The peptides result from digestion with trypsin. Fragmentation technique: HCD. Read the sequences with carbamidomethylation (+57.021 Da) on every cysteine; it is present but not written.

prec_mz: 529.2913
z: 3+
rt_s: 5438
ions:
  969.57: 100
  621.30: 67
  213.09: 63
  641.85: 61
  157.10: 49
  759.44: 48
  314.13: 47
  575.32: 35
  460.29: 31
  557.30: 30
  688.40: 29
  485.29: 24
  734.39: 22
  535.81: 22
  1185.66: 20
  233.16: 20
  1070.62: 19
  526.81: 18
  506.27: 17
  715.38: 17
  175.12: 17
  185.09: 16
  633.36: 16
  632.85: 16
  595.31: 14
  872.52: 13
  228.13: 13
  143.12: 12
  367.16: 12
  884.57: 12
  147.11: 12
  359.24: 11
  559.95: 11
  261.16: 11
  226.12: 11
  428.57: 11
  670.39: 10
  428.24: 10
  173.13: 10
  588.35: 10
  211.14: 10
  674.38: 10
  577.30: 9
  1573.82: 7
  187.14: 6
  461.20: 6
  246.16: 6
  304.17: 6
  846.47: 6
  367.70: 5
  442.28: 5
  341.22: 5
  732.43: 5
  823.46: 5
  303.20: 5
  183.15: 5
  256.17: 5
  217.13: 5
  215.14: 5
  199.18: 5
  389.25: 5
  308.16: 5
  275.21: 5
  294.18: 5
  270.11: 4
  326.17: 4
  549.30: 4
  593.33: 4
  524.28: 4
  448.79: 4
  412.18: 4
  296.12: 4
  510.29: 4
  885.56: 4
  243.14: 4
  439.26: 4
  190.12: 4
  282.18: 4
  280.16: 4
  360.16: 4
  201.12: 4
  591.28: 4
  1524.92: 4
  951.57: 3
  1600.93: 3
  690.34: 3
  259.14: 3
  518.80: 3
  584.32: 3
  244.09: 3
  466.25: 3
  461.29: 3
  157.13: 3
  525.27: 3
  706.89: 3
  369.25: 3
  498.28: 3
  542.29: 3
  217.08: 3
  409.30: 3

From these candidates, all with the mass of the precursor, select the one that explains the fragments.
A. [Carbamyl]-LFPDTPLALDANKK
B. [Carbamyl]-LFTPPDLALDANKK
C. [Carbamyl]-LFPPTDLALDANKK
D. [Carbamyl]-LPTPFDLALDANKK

A fits best.

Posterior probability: 99%
Assignments: y1+ = 147.11 | b1+ = 157.10 | internal PL-CO = 183.15 | internal PD-CO = 185.09 | internal PL = 211.14 | internal PD = 213.09 | internal DT = 217.08 | internal NK = 243.14 | y2+ = 275.21 | internal PLA = 282.18 | internal PDT-H2O = 296.12 | b2+ = 304.17 | internal PDT = 314.13 | internal FPD = 360.16 | y3+ = 389.25 | y12+++ = 428.24 | y12+++ 13C = 428.57 | y4-H2O+ = 442.28 | y4+ = 460.29 | internal FPDT = 461.20 | y9++ = 485.29 | internal PLALD = 510.29 | y10-H2O++ = 526.81 | y10++ = 535.81 | y5-H2O+ = 557.30 | y5+ = 575.32 | y11-H2O++ = 584.32 | y11++ = 593.33 | internal PDTPLA = 595.31 | y12-H2O++ = 632.85 | y12-H2O++ 13C = 633.36 | y12++ = 641.85 | y6-H2O+ = 670.39 | y6+ = 688.40 | y13++ = 715.38 | y7+ = 759.44 | y8+ = 872.52 | y9-H2O+ = 951.57 | y9+ = 969.57 | y10+ = 1070.62 | y11+ = 1185.66